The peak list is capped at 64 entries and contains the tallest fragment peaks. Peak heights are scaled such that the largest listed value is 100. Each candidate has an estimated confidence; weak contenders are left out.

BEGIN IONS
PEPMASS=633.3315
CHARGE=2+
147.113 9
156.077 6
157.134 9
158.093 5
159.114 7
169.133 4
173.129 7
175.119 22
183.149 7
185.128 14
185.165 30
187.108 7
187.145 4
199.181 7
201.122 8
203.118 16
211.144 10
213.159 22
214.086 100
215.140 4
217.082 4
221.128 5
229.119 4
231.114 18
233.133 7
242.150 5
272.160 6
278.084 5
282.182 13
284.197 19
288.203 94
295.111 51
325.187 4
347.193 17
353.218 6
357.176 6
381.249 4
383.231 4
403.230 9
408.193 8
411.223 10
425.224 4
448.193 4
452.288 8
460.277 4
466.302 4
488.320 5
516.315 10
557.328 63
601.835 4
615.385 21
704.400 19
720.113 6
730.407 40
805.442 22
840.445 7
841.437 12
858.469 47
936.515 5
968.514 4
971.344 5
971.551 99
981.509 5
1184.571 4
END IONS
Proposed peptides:
1. FM[Oxidation]LQDVLDLR (probable, 90%)
2. FM[Oxidation]LQDVIDLR (outside chance, 5%)
The I/L forms fit the peaks equally well.
Modified residues: oxidation on M2
Observed mass: 1264.648 Da
Explained peaks for the first candidate: 175.12 (y1 +R) | 288.20 (y2 +L) | 403.23 (y3 +D) | 516.32 (y4 +L) | 615.39 (y5 +V) | 730.41 (y6 +D) | 858.47 (y7 +Q) | 971.55 (y8 +L) | 295.11 (b2 +FM[Oxidation]) | 408.19 (b3 +L) | 158.09 (y1-NH3) | 841.44 (y7-NH3) | 231.11 (b2-CH4SO) | 185.17 (VL-CO internal) | 201.12 (LD-CO internal) | 213.16 (VL internal) | 229.12 (LD internal) | 242.15 (LQ internal) | 357.18 (LQD internal)

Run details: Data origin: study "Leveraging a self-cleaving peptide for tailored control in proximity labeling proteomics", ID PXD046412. Sample from Homo sapiens. Recorded for this sample: material: cells; extract: streptavidin pull-down of biotinylated proteins. The proteins had been digested by trypsin. The mass spectrometer used for acquisition was Q Exactive HF. Fragments with a clear isotope pattern were recalculated as singly charged ions.